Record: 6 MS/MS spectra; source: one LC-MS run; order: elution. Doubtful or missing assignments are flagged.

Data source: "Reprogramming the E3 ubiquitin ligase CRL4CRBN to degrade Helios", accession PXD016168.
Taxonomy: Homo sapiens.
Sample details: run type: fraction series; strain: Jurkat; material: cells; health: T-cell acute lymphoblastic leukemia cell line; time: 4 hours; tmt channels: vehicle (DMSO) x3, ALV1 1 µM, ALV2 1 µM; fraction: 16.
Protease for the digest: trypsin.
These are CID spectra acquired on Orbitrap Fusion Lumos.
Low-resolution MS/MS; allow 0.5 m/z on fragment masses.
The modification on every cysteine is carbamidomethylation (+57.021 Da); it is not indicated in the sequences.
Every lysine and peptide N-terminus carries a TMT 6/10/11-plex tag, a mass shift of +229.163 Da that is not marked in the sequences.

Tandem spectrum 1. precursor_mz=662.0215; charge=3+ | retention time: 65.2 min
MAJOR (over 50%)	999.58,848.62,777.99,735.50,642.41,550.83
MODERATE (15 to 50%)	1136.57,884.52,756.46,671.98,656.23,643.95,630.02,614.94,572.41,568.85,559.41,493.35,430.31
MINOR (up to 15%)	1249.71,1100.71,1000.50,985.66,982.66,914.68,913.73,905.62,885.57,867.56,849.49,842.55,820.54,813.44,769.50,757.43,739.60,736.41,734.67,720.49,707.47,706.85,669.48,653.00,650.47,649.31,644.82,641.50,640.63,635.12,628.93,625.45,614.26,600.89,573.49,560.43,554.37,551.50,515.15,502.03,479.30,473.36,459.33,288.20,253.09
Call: AASIYLHDQNPDAALR [0.99]
Elemental formula: C84[13C]4H139N24[15N]O27
Backbone bonds with an ion: 14 of 15
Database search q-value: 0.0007
Taxon: Homo sapiens
Stretches of unproven order: A2-S3
Annotated peaks: 288.20 [y2], 430.31 [y4], 459.33 [b3], 493.35 [b7^2+], 550.83 [b8^2+], 554.37 [b4-H2O], 568.85 [y10^2+], 572.41 [b4], 573.49 [b4 iso1], 614.94 [b9^2+], 625.45 [y11^2+], 642.41 [y6], 656.23 [precursor-H2O^3+], 671.98 [b10^2+], 706.85 [y12^2+], 720.49 [b11^2+], 735.50 [b5], 736.41 [b5 iso1], 756.46 [y7], 757.43 [y7 iso1], 777.99 [b12^2+], 813.44 [b13^2+], 820.54 [a6], 842.55 [y15^2+], 848.62 [b6], 849.49 [b6 iso1], 867.56 [y8-NH3], 884.52 [y8], 885.57 [y8 iso1], 905.62 [b15^2+], 985.66 [b7], 999.58 [y9], 1000.50 [y9 iso1], 1100.71 [b8], 1136.57 [y10], 1249.71 [y11]

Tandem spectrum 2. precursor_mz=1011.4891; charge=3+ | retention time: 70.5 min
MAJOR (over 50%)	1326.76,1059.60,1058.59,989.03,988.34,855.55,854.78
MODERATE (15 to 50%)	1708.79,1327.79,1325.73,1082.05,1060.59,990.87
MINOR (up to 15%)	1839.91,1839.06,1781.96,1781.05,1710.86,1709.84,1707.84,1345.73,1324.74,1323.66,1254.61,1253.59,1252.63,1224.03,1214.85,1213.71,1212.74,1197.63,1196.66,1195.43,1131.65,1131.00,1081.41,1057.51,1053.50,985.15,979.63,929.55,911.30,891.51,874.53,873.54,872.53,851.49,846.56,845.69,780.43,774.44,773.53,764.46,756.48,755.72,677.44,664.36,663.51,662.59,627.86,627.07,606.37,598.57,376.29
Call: GTEAGQVGEPGIPTGEAGPSCSSAS[+27.9949]DK [0.85]
Elemental formula: C119[13C]8H204N32[15N]2O49S
Backbone bonds with an ion: 14 of 26
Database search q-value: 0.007
Taxon: Homo sapiens
Stretches of unproven order: G1-Q6, P10-G11, P13-E16, P19-C21, S25-D26
Annotated peaks: 376.29 [y1], 598.57 [y9^2+], 606.37 [y3], 627.07 [y10^2+], 662.59 [y11^2+], 663.51 [b12^2+], 677.44 [y4], 764.46 [y5], 773.53 [b6], 774.44 [b6 iso1], 851.49 [y6], 854.78 [y15^2+], 872.53 [b7], 929.55 [b8], 988.34 [y18^2+], 1058.59 [b9], 1081.41 [y20^2+ or y8-NH3], 1212.74 [b11], 1252.63 [y10], 1253.59 [y10 iso1], 1323.66 [y11], 1324.74 [y11 iso1], 1325.73 [b12], 1707.84 [y15], 1781.05 [b17]

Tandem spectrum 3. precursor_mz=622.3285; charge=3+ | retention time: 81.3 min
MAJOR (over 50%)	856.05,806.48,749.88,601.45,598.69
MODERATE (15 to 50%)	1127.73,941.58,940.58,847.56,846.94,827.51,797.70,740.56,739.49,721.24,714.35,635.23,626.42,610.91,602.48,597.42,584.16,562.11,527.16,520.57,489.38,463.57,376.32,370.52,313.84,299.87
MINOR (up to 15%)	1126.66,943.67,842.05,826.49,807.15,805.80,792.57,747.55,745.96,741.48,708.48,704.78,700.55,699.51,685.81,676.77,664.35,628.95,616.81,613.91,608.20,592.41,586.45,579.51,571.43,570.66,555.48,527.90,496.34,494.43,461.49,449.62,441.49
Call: CVHIWNTQTGALVH [0.99]
Elemental formula: C80[13C]4H130N23[15N]O22S
Backbone bonds with an ion: 9 of 13
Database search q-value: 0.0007
Taxon: Homo sapiens
Stretches of unproven order: C1-V2, T7-Q8, G10-A11, V13-H14
Annotated peaks: 313.84 [b3^2+], 370.52 [b4^2+], 461.49 [a2], 463.57 [b5^2+], 489.38 [b2], 496.34 [y5], 520.57 [b6^2+], 597.42 [y6], 626.42 [b3], 635.23 [b8^2+], 685.81 [b9^2+], 708.48 [y7-NH3], 739.49 [b4], 749.88 [b11^2+], 805.80 [b12^2+], 826.49 [y8], 940.58 [y9], 1126.66 [y10]

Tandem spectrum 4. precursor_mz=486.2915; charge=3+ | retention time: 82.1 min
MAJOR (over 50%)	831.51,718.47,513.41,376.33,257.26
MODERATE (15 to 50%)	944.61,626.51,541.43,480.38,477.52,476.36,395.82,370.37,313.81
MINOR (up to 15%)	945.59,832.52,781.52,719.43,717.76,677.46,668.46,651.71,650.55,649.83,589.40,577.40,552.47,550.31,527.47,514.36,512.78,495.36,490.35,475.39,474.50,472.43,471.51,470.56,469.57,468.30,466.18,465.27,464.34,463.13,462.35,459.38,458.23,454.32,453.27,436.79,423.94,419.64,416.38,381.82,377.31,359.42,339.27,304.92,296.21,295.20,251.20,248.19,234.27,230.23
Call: Q[+0.9840]MVEILHK [0.90]
Elemental formula: C60[13C]8H115N13[15N]2O17S
Backbone bonds with an ion: 7 of 7
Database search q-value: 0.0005
Taxon: Homo sapiens
Stretches of unproven order: none
Annotated peaks: 257.26 [y2^2+], 313.81 [y3^2+], 370.37 [y4^2+], 376.33 [y1], 377.31 [y1 iso1], 416.38 [b5^2+], 462.35 [a2], 480.38 [precursor-H2O^3+], 490.35 [b2], 495.36 [y2-H2O], 513.41 [y2], 514.36 [y2 iso1], 550.31 [y7^2+], 589.40 [b3], 626.51 [y3], 718.47 [b4], 719.43 [b4 iso1], 831.51 [b5], 832.52 [b5 iso1], 944.61 [b6], 945.59 [b6 iso1]

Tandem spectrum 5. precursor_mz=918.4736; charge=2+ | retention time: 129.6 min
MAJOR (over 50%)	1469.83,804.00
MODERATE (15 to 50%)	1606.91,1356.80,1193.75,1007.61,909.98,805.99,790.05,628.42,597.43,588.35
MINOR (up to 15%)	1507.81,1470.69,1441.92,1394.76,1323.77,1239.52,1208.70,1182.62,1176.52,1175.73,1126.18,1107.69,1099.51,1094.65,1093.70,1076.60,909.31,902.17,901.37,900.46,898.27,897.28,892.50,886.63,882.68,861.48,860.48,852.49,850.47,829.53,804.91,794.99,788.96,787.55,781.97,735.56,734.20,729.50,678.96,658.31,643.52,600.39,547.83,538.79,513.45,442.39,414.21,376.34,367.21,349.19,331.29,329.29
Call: VLADTYDSVYLHPN [0.99]
Elemental formula: C81[13C]4H127N18[15N]O26
Backbone bonds with an ion: 12 of 13
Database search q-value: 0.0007
Taxon: Homo sapiens
Stretches of unproven order: P13-N14
Annotated peaks: 329.29 [b1], 349.19 [y3-H2O], 367.21 [y3], 442.39 [b2], 513.45 [b3], 600.39 [a4], 628.42 [b4], 643.52 [y5], 729.50 [b5], 804.00 [b12^2+], 829.53 [y7], 892.50 [b6], 1007.61 [b7], 1076.60 [b8-H2O], 1094.65 [b8], 1107.69 [y9], 1175.73 [b9-H2O], 1193.75 [b9], 1208.70 [y10], 1323.77 [y11], 1356.80 [b10], 1394.76 [y12], 1441.92 [a11], 1469.83 [b11], 1470.69 [b11 iso1], 1507.81 [y13], 1606.91 [b12]

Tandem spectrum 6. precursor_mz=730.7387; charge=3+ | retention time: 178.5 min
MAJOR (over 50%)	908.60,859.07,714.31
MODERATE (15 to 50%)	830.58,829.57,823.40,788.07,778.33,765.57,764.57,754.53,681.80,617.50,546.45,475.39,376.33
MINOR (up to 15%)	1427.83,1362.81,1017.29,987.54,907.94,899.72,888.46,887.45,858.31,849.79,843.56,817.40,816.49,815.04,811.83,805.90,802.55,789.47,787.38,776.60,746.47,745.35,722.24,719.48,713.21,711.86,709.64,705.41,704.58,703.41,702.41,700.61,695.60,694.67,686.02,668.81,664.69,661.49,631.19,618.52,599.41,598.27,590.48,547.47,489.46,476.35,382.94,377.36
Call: NCIIVPN[+0.9840]GDNVFAAVK [0.65]; NCIIVPNGDN[+0.9840]VFAAVK [0.15]; N[+0.9840]CIIVPNGDNVFAAVK [0.10]
These differ only in where the modification sits.
Annotated peaks (top candidate): 376.33 [y1], 377.36 [y1 iso1], 382.94 [y5^2+], 475.39 [y2], 489.46 [y7^2+], 546.45 [y3], 547.47 [y3 iso1], 617.50 [y4], 618.52 [y4 iso1], 681.80 [y11^2+], 714.31 [b11^2+], 764.57 [y5], 765.57 [y5 iso1], 823.40 [b13^2+], 829.57 [b5], 830.58 [b5 iso1], 858.31 [b14^2+], 907.94 [b15^2+]